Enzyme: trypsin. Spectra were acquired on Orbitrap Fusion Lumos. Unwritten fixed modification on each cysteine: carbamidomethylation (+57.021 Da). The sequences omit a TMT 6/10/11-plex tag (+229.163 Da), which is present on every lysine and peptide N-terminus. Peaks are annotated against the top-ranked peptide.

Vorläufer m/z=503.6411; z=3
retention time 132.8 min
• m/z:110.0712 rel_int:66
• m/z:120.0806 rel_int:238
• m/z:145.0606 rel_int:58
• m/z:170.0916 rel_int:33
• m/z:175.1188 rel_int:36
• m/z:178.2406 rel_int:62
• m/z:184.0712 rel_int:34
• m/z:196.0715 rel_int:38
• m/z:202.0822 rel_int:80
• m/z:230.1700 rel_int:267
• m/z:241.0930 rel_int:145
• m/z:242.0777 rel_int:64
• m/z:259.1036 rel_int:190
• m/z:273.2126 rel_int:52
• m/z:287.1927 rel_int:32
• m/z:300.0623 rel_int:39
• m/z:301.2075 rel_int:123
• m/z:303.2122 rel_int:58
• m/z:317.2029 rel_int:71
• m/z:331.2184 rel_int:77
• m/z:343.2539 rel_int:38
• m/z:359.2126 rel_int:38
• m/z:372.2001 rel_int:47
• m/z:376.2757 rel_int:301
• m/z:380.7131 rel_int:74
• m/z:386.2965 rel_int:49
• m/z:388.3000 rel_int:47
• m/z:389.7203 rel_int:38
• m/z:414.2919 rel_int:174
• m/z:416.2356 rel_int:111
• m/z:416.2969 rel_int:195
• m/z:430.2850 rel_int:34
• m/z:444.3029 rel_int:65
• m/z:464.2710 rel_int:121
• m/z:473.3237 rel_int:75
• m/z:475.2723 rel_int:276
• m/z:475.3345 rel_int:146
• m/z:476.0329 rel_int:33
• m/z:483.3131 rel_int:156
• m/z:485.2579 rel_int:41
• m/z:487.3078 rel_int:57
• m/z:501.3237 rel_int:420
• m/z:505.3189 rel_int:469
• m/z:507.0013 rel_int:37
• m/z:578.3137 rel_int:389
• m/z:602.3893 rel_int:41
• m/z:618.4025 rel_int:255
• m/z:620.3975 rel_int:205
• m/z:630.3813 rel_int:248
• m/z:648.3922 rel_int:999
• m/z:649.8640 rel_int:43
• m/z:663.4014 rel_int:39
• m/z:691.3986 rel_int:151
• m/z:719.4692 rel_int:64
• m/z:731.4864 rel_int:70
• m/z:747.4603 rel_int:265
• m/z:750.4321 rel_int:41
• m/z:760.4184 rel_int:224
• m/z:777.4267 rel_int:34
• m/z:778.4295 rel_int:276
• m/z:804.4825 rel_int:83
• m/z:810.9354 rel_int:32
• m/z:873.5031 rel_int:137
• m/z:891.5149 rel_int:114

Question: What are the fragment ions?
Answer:
y2: 505.3189
b3: 578.3137
y1: 376.2757
b5: 778.4295
cleaved tag: 230.1700
y3: 618.4025
Imm-F: 120.0806
b5-18: 760.4184
b4: 691.3986
b6-18: 873.5031
b2: 464.2710
b6: 891.5149
b1: 317.2029
y4: 731.4864
y2-18: 487.3078
a5: 750.4321
a4: 663.4014

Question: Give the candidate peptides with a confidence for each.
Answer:
1) SFNLSLLEK (99%)

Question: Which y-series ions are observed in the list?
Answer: y1, y2, y3 and y4.

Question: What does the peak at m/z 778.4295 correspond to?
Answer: At m/z 778.4295: b5, corresponding to the first 5 residues (SFNLS), charge 1+.

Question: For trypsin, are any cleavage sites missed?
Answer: No missed cleavages.

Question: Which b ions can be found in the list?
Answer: b1, b2, b3, b4, b5 and b6.